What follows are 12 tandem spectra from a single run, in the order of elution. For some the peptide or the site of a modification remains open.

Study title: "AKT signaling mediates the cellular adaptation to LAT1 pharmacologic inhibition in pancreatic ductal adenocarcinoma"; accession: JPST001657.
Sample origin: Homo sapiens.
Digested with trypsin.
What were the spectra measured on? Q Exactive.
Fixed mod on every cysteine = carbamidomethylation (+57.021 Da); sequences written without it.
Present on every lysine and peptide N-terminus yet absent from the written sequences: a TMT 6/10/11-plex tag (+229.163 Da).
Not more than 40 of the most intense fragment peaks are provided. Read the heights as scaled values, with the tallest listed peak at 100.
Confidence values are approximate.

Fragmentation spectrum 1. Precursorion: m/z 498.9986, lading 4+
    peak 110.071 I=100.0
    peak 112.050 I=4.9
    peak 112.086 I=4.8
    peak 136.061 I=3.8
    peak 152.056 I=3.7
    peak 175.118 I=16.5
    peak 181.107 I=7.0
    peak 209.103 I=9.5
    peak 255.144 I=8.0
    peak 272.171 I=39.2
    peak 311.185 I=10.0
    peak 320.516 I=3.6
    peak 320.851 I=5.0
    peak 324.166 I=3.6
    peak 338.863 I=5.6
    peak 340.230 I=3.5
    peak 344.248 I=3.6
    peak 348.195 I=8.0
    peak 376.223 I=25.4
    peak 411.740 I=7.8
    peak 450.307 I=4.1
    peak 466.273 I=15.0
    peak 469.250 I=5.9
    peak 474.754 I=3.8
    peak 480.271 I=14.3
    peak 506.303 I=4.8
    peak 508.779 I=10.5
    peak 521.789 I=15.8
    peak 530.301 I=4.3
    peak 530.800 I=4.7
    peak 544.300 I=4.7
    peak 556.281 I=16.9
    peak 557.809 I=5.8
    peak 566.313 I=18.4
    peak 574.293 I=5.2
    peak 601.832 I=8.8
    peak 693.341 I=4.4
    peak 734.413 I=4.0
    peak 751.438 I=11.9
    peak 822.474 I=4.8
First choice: RHLDAHTAAHSQS[+79.9663]PR
Estimated confidence: very strong
Alternatives: none close
From protein: Isoform 8 of SUN domain-containing protein 1 (SUN1, O94901-9)
Peak assignments:
| m/z | ion |
|---|---|
| 175.118 | y1 |
| 272.171 | y2 |
| 751.438 | b4 |
| 376.223 | b4++ |
| 822.474 | b5 |
| 411.740 | b5++ |
| 480.271 | b6++ |
| 320.516 | b6+++ |
| 530.800 | b7++ |
| 566.313 | b8++ |
| 601.832 | b9++ |
| 255.144 | y2-NH3 |
| 469.250 | y4-H3PO4 |
| 556.281 | y5-H3PO4 |
| 693.341 | y6-H3PO4 |
| 506.303 | b2-NH3 |
| 734.413 | b4-NH3 |
| 521.789 | b7-H2O++ |
| 181.107 | internal-AH-CO |
| 209.103 | internal-AH |
| 110.071 | imm(H) |
| 112.086 | imm(R-NH3) |

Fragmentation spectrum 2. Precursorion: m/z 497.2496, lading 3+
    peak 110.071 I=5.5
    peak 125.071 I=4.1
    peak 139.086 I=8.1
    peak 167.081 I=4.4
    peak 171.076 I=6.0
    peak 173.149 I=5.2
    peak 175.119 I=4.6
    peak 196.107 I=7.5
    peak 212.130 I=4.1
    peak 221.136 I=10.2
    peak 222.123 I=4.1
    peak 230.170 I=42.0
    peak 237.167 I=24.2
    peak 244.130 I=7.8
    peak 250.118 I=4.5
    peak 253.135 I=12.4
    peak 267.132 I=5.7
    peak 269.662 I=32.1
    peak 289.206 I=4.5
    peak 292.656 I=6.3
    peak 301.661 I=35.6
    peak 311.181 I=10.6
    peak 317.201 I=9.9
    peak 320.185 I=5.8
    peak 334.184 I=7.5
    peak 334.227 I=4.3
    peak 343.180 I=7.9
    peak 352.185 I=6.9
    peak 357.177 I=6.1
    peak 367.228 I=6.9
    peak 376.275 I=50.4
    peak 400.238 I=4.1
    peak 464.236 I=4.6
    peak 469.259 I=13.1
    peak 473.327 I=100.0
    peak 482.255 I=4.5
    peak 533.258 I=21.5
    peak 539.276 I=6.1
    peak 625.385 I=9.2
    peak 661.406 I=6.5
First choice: SM[+15.9949]S[+79.9663]PTSTPK
Estimated confidence: very strong
Alternatives: none close
From protein: Pre-mRNA cleavage complex 2 protein Pcf11 (PCF11, O94913)
Peak assignments:
| m/z | ion |
|---|---|
| 376.275 | y1 |
| 473.327 | y2 |
| 237.167 | y2++ |
| 661.406 | y4 |
| 317.201 | b1 |
| 464.236 | b2 |
| 400.238 | b2-CH4SO |
| 533.258 | b3-H3PO4 |
| 289.206 | a1 |
| 230.170 | intact tag |

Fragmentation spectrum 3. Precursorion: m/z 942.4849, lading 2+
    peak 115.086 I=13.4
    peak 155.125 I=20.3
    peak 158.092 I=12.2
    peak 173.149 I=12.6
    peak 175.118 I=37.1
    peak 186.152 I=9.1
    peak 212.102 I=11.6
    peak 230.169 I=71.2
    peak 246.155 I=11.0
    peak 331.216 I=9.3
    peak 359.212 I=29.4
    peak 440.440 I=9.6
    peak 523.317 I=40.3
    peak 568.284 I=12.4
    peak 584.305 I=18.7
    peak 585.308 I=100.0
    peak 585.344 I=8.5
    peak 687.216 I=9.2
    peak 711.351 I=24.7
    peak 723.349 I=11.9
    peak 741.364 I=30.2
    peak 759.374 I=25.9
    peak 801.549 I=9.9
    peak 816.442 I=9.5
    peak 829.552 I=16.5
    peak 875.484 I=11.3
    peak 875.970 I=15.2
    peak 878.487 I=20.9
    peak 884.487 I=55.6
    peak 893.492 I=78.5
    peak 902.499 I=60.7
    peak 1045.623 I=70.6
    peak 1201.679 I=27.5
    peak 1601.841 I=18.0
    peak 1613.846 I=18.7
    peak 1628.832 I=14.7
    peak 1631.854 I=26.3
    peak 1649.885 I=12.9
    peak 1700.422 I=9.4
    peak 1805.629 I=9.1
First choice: ELKTDSS[+79.9663]PNQAR
Estimated confidence: strong
Alternatives: none close
From protein: Polypyrimidine tract-binding protein 1 (PTBP1, P26599)
Peak assignments:
| m/z | ion |
|---|---|
| 175.118 | y1 |
| 246.155 | y2 |
| 585.308 | y5 |
| 359.212 | b1 |
| 829.552 | b3 |
| 1045.623 | b5 |
| 158.092 | y1-NH3 |
| 568.284 | y5-NH3 |
| 741.364 | y7-H3PO4 |
| 1201.679 | b7-H3PO4 |
| 331.216 | a1 |
| 801.549 | a3 |
| 893.492 | parent-H3PO4++ |
| 212.102 | internal-PN |
| 230.169 | intact tag |

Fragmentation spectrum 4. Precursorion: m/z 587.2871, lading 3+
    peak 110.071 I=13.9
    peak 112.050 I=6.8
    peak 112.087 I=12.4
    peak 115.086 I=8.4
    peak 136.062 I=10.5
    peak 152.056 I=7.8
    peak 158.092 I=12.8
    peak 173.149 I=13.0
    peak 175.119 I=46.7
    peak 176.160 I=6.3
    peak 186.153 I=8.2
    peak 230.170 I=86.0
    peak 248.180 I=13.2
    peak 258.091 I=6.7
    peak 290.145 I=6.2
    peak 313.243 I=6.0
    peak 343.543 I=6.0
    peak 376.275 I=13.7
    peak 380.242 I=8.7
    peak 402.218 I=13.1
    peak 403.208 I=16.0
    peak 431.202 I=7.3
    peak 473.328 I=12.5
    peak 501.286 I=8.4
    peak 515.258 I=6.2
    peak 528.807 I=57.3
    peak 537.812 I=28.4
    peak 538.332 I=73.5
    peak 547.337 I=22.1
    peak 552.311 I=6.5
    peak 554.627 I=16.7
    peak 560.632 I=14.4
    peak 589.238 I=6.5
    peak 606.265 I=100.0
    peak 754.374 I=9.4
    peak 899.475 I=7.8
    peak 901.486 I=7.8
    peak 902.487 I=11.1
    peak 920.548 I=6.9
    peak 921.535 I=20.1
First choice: GDKLS[+79.9663]DPCSSR
Estimated confidence: strong
Alternatives: none close
From protein: NK-tumor recognition protein (NKTR, P30414)
Peak assignments:
| m/z | ion |
|---|---|
| 175.119 | y1 |
| 606.265 | y5 |
| 402.218 | b2 |
| 380.242 | b3++ |
| 158.092 | y1-NH3 |
| 589.238 | y5-NH3 |
| 528.807 | b6-H3PO4++ |
| 554.627 | parent-H3PO4+++ |
| 112.087 | imm(R-NH3) |
| 230.170 | intact tag |

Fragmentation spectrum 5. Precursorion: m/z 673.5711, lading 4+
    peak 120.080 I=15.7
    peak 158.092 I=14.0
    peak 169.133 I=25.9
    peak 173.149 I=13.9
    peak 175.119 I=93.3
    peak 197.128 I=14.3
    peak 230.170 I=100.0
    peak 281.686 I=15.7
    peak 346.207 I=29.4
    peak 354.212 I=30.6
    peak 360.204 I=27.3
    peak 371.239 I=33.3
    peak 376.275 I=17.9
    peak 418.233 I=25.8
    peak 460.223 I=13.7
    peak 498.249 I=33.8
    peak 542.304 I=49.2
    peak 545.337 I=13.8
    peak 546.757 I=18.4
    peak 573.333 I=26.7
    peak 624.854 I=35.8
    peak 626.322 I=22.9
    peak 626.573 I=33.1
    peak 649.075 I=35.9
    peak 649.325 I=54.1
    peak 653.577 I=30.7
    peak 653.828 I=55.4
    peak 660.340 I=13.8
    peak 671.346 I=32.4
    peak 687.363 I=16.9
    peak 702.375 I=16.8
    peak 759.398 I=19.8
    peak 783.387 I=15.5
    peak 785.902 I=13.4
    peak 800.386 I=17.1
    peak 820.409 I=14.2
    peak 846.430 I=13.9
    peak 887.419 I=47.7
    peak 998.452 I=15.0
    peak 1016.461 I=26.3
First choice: RGFEGSCS[+79.9663]QKESEEGNPVR
Estimated confidence: strong
Alternatives: RGFEGS[+79.9663]CSQKESEEGNPVR, very weak
The fragments leave the site open.
From protein: 17S U2 SnRNP complex component HTATSF1 (HTATSF1, O43719)
Peak assignments, taking the likeliest candidate:
| m/z | ion |
|---|---|
| 175.119 | y1 |
| 371.239 | y3 |
| 542.304 | y5 |
| 671.346 | y6 |
| 800.386 | y7 |
| 887.419 | y8 |
| 1016.461 | y9 |
| 687.363 | y10++ |
| 360.204 | b4++ |
| 158.092 | y1-NH3 |
| 354.212 | y3-NH3 |
| 998.452 | y9-H2O |
| 785.902 | y12-H3PO4++ |
| 573.333 | b3-NH3 |
| 702.375 | b4-NH3 |
| 759.398 | b5-NH3 |
| 846.430 | b6-NH3 |
| 546.757 | b8-H3PO4++ |
| 649.075 | parent-H3PO4++++ |
| 169.133 | internal-PV-CO |
| 197.128 | internal-PV |
| 120.080 | imm(F) |
| 230.170 | intact tag |
| 649.325 | parent-H3PO4++++ isotope |

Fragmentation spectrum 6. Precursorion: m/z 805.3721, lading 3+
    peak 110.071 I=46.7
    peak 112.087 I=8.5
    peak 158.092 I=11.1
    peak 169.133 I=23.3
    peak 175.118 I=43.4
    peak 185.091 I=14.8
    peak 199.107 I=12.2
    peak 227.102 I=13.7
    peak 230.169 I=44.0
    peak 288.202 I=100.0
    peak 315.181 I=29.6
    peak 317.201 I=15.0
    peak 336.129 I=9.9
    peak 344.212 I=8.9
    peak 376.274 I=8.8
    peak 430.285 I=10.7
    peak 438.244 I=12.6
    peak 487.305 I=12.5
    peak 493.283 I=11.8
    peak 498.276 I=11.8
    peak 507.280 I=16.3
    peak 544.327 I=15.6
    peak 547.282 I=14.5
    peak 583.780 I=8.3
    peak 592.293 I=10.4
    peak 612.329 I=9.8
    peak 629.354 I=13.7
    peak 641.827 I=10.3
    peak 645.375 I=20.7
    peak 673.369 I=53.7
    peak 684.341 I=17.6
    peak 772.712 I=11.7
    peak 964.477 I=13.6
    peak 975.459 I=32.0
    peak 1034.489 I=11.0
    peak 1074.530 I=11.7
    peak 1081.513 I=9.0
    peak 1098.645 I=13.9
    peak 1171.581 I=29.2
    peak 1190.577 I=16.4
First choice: SLGGESSGGTT[+79.9663]PVGSFHTEAAR
Estimated confidence: very weak
Alternatives: SLGGESS[+79.9663]GGTTPVGSFHTEAAR, very weak; SLGGES[+79.9663]SGGTTPVGSFHTEAAR, very weak; SLGGESSGGT[+79.9663]TPVGSFHTEAAR, very weak
The fragments leave the site open.
From protein: Rho guanine nucleotide exchange factor 11 (ARHGEF11, O15085)
Peak assignments, taking the likeliest candidate:
| m/z | ion |
|---|---|
| 175.118 | y1 |
| 547.282 | y5 |
| 684.341 | y6 |
| 975.459 | y9 |
| 1074.530 | y10 |
| 1171.581 | y11 |
| 317.201 | b1 |
| 430.285 | b2 |
| 487.305 | b3 |
| 544.327 | b4 |
| 673.369 | b5 |
| 158.092 | y1-NH3 |
| 645.375 | a5 |
| 772.712 | parent-H3PO4+++ |
| 110.071 | imm(H) |
| 112.087 | imm(R-NH3) |
| 230.169 | intact tag |

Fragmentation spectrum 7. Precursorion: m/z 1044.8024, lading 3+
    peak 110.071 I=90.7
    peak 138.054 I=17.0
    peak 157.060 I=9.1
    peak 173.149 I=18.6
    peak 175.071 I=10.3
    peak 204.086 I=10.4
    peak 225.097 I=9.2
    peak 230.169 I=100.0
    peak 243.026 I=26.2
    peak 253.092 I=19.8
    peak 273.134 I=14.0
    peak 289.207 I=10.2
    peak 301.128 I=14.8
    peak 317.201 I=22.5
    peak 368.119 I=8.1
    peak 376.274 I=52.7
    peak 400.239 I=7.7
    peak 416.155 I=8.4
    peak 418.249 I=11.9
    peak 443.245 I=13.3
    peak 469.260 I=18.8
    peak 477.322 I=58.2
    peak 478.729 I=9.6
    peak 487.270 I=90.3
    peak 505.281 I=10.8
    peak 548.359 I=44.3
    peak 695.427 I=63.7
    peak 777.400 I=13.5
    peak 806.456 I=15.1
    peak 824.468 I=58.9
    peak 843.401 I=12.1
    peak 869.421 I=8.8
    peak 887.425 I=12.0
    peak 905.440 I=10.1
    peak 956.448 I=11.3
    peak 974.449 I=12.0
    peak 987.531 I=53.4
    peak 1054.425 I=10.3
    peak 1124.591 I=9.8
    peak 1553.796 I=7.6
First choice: STSPT[+79.9663]SDSISSSSSSADDHYEFATK
Estimated confidence: very weak
Alternatives: STSPTS[+79.9663]DSISSSSSSADDHYEFATK, very weak; STS[+79.9663]PTSDSISSSSSSADDHYEFATK, very weak; STSPTSDS[+79.9663]ISSSSSSADDHYEFATK, very weak
The fragments leave the site open.
Peak assignments, taking the likeliest candidate:
| m/z | ion |
|---|---|
| 376.274 | y1 |
| 477.322 | y2 |
| 548.359 | y3 |
| 695.427 | y4 |
| 824.468 | y5 |
| 987.531 | y6 |
| 1124.591 | y7 |
| 317.201 | b1 |
| 418.249 | b2 |
| 505.281 | b3 |
| 806.456 | y5-H2O |
| 400.239 | b2-H2O |
| 487.270 | b3-H2O |
| 1054.425 | b8-H2O |
| 289.207 | a1 |
| 157.060 | internal-SS-H2O |
| 175.071 | internal-SS |
| 225.097 | internal-DH-CO |
| 253.092 | internal-DH |
| 273.134 | internal-HY-CO |
| 301.128 | internal-HY |
| 368.119 | internal-DDH |
| 416.155 | internal-DHY |
| 110.071 | imm(H) |
| 230.169 | intact tag |

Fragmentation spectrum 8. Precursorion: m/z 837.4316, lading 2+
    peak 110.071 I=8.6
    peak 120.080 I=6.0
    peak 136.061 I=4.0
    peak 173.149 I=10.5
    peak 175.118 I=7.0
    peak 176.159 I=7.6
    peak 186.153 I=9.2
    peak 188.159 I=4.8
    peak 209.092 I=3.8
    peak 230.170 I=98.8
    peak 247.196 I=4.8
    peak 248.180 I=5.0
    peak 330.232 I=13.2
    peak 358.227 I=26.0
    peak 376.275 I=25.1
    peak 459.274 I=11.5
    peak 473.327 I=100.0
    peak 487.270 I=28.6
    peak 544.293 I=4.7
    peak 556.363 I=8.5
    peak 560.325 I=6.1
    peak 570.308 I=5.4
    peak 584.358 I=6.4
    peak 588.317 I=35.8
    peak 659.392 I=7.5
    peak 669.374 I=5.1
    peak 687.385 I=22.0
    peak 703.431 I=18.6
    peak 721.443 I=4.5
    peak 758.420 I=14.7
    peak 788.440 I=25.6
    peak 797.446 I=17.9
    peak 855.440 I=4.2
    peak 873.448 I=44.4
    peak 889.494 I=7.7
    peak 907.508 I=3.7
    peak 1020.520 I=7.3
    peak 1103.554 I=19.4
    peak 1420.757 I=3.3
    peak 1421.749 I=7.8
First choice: QETVADFT[+79.9663]PK
Estimated confidence: very strong
Alternatives: none close
From protein: Pre-mRNA-processing factor 40 homolog A (PRPF40A, O75400)
Peak assignments:
| m/z | ion |
|---|---|
| 376.275 | y1 |
| 473.327 | y2 |
| 358.227 | b1 |
| 487.270 | b2 |
| 588.317 | b3 |
| 687.385 | b4 |
| 758.420 | b5 |
| 873.448 | b6 |
| 1020.520 | b7 |
| 556.363 | y3-H3PO4 |
| 703.431 | y4-H3PO4 |
| 889.494 | y6-H3PO4 |
| 570.308 | b3-H2O |
| 669.374 | b4-H2O |
| 855.440 | b6-H2O |
| 1103.554 | b8-H3PO4 |
| 330.232 | a1 |
| 459.274 | a2 |
| 560.325 | a3 |
| 659.392 | a4 |
| 788.440 | parent-H3PO4++ |
| 120.080 | imm(F) |
| 230.170 | intact tag |

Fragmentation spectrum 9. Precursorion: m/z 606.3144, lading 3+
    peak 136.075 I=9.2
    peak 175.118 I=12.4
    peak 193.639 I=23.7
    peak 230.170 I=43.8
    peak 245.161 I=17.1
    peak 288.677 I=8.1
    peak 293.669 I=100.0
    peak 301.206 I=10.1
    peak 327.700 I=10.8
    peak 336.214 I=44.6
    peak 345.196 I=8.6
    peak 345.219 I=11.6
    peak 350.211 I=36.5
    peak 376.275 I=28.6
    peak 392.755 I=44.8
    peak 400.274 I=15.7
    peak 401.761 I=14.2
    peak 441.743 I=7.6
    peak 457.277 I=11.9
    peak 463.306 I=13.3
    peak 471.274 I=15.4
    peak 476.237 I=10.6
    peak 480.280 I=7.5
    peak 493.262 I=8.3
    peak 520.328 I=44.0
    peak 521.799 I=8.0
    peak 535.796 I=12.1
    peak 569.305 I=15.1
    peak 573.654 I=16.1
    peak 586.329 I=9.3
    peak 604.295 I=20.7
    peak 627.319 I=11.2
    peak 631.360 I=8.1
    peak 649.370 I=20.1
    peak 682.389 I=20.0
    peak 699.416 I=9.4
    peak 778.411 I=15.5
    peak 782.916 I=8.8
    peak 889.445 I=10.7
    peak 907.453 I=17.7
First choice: RMS[+79.9663]LIEEEGSK
Estimated confidence: very strong
Alternatives: none close
From protein: Glycogen phosphorylase, liver form (PYGL, P06737)
Peak assignments:
| m/z | ion |
|---|---|
| 376.275 | y1 |
| 463.306 | y2 |
| 520.328 | y3 |
| 649.370 | y4 |
| 778.411 | y5 |
| 907.453 | y6 |
| 193.639 | b1++ |
| 631.360 | y4-H2O |
| 889.445 | y6-H2O |
| 586.329 | b3-H3PO4 |
| 293.669 | b3-H3PO4++ |
| 699.416 | b4-H3PO4 |
| 350.211 | b4-H3PO4++ |
| 471.274 | b6-H3PO4++ |
| 535.796 | b7-H3PO4++ |
| 573.654 | parent-H3PO4+++ |
| 230.170 | intact tag |

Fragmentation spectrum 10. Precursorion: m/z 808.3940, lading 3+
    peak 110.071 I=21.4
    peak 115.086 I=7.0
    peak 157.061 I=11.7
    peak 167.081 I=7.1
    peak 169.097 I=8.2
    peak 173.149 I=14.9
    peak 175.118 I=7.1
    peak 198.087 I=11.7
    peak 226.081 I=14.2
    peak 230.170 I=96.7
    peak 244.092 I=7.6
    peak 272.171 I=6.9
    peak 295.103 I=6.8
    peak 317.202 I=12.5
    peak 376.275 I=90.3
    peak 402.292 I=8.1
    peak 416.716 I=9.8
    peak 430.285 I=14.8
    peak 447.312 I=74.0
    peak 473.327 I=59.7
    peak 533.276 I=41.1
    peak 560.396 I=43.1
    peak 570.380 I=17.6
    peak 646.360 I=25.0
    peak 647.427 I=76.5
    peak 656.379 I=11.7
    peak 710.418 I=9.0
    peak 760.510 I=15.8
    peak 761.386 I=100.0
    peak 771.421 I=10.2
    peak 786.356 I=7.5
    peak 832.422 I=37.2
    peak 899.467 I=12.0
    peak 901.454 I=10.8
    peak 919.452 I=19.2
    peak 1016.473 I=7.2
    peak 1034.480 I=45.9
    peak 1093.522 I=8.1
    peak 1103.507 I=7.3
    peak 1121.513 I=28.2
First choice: SSELDASDSSS[+79.9663]SSNLSLAK
Estimated confidence: very weak
Alternatives: SSELDASDSSSS[+79.9663]SNLSLAK, very weak; SSELDASDSSSSS[+79.9663]NLSLAK, very weak; SSELDASDSS[+79.9663]SSSNLSLAK, very weak
The fragments leave the site open.
From protein: MAP/microtubule affinity-regulating kinase 3 (MARK3, P27448)
Peak assignments, taking the likeliest candidate:
| m/z | ion |
|---|---|
| 376.275 | y1 |
| 447.312 | y2 |
| 560.396 | y3 |
| 647.427 | y4 |
| 760.510 | y5 |
| 317.202 | b1 |
| 533.276 | b3 |
| 646.360 | b4 |
| 761.386 | b5 |
| 832.422 | b6 |
| 919.452 | b7 |
| 1034.480 | b8 |
| 1121.513 | b9 |
| 430.285 | y2-NH3 |
| 1016.473 | b8-H2O |
| 1103.507 | b9-H2O |
| 1093.522 | a9 |
| 230.170 | intact tag |

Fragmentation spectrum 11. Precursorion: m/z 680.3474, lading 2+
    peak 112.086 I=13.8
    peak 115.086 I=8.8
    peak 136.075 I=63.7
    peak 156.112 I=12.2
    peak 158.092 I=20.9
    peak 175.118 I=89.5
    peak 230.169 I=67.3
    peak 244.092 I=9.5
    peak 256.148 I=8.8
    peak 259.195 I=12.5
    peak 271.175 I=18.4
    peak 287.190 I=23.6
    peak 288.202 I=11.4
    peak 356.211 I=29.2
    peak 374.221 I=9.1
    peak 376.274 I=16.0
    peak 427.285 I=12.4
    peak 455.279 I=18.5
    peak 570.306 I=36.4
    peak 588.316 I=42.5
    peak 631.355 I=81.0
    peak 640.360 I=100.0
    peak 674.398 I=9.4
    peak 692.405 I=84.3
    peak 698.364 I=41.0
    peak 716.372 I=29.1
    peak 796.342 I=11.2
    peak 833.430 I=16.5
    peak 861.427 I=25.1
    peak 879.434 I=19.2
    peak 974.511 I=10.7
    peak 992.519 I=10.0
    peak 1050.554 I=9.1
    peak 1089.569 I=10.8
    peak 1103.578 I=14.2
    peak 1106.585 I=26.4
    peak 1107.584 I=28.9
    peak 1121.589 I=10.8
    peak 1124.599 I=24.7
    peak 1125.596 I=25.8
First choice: GS[+79.9663]VDQYLLR
Estimated confidence: very strong
Alternatives: none close
From protein: E3 ubiquitin-protein ligase RNF169 (RNF169, Q8NCN4)
Peak assignments:
| m/z | ion |
|---|---|
| 175.118 | y1 |
| 288.202 | y2 |
| 692.405 | y5 |
| 287.190 | b1 |
| 796.342 | b5 |
| 158.092 | y1-NH3 |
| 271.175 | y2-NH3 |
| 356.211 | b2-H3PO4 |
| 455.279 | b3-H3PO4 |
| 570.306 | b4-H3PO4 |
| 698.364 | b5-H3PO4 |
| 861.427 | b6-H3PO4 |
| 974.511 | b7-H3PO4 |
| 259.195 | a1 |
| 631.355 | parent-H3PO4++ |
| 244.092 | internal-DQ |
| 112.086 | imm(R-NH3) |
| 136.075 | imm(Y) |
| 230.169 | intact tag |

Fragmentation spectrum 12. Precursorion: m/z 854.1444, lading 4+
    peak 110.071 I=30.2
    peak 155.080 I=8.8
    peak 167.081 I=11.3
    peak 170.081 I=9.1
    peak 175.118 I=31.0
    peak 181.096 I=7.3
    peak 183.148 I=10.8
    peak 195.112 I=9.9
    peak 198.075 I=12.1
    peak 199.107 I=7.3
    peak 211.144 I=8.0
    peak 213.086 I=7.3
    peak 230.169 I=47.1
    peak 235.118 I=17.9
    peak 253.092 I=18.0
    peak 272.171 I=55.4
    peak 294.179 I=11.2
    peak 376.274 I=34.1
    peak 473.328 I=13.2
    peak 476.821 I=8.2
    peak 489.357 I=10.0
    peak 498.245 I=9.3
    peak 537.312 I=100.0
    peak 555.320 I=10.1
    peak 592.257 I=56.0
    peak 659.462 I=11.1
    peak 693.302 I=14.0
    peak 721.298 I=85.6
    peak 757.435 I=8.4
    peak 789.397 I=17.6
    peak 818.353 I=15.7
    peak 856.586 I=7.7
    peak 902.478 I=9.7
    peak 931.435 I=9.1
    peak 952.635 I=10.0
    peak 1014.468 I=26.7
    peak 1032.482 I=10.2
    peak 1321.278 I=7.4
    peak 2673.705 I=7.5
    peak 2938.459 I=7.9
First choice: SCDEPLTPPPHS[+79.9663]PTSM[+15.9949]LQLIHDPVS[+79.9663]PR
Estimated confidence: moderate
Alternatives: SCDEPLTPPPHSPTS[+79.9663]M[+15.9949]LQLIHDPVS[+79.9663]PR, very weak; SCDEPLTPPPHSPT[+79.9663]SM[+15.9949]LQLIHDPVS[+79.9663]PR, very weak
The fragments leave the site open.
From protein: Lysine-specific demethylase 2A (KDM2A, Q9Y2K7)
Peak assignments, taking the likeliest candidate:
| m/z | ion |
|---|---|
| 175.118 | y1 |
| 272.171 | y2 |
| 592.257 | b3 |
| 721.298 | b4 |
| 818.353 | b5 |
| 931.435 | b6 |
| 1032.482 | b7 |
| 537.312 | y5-H3PO4 |
| 789.397 | y7-H3PO4 |
| 902.478 | y8-H3PO4 |
| 1014.468 | b7-H2O |
| 693.302 | a4 |
| 181.096 | internal-TP-H2O |
| 183.148 | internal-PL-CO |
| 195.112 | internal-PP |
| 199.107 | internal-TP |
| 211.144 | internal-PL |
| 213.086 | internal-DP |
| 235.118 | internal-PH |
| 253.092 | internal-HD |
| 110.071 | imm(H) |
| 230.169 | intact tag |